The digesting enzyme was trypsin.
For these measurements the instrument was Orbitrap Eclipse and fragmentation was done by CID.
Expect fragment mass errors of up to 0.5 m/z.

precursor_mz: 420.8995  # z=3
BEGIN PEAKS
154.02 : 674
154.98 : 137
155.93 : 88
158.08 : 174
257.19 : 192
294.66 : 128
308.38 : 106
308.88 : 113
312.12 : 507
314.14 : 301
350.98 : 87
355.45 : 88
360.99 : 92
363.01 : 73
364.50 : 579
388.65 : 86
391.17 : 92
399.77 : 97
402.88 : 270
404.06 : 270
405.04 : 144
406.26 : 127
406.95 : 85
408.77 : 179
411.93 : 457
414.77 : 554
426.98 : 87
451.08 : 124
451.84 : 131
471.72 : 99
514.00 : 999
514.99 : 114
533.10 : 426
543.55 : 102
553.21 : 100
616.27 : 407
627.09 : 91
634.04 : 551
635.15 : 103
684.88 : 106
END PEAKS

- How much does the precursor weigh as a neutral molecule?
  In daltons, 1259.677, from (m/z − 1.00728) × 3.

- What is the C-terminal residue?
  Residue: arginine (R).

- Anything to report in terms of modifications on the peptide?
  Reportable modification: yes; a TMTpro tag on the N-terminus.

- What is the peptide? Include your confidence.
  {"[TMTpro]-VETLSDHR": 0.99}

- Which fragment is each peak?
  312.12 y2, 314.14 y5^2+, 364.50 y6^2+, 408.77 b5-H2O^2+, 414.77 p-H2O^3+, 426.98 y3, 514.00 y4, 514.99 y4 isotope, 533.10 b2, 543.55 b7^2+, 627.09 y5

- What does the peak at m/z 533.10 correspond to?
  The ion b2 gives the peak at m/z 533.10; it corresponds to the first 2 residues (VE), charge 1+.

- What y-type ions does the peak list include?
  y2, y3, y4, y5 and y6.

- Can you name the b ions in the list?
  b2 and b7.

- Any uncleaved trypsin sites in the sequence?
  Zero missed sites.